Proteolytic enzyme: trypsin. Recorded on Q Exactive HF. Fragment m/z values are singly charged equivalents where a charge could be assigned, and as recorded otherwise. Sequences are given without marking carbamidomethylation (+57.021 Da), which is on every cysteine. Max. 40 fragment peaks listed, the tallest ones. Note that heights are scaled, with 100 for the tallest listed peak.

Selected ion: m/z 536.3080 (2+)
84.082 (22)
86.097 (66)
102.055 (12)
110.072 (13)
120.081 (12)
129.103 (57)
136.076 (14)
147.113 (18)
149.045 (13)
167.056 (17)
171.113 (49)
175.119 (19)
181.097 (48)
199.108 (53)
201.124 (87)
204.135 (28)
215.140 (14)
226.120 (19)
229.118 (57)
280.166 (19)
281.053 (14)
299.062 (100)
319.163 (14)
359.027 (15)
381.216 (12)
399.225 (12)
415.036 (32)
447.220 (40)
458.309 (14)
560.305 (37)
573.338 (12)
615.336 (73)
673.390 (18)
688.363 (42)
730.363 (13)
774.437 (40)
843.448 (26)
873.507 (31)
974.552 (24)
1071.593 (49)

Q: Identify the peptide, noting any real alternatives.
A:
  PTVTIIGADGK	very strong, 99%

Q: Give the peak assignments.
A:
  147.113 y1 +K
  204.135 y2 +G
  319.163 y3 +D
  447.220 y5 +GA
  560.305 y6 +I
  673.390 y7 +I
  774.437 y8 +T
  873.507 y9 +V
  974.552 y10 +T
  199.108 b2 +PT
  399.225 b4 +VT
  129.103 y1-H2O
  181.097 b2-H2O
  280.166 b3-H2O
  381.216 b4-H2O
  171.113 a2
  201.124 int. TV
  215.140 int. TI
  84.082 K-NH3 immonium
  86.097 L/I immonium

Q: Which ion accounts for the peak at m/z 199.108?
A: m/z 199.108 is labelled b2, which refers to the first 2 residues (PT), charge 1+.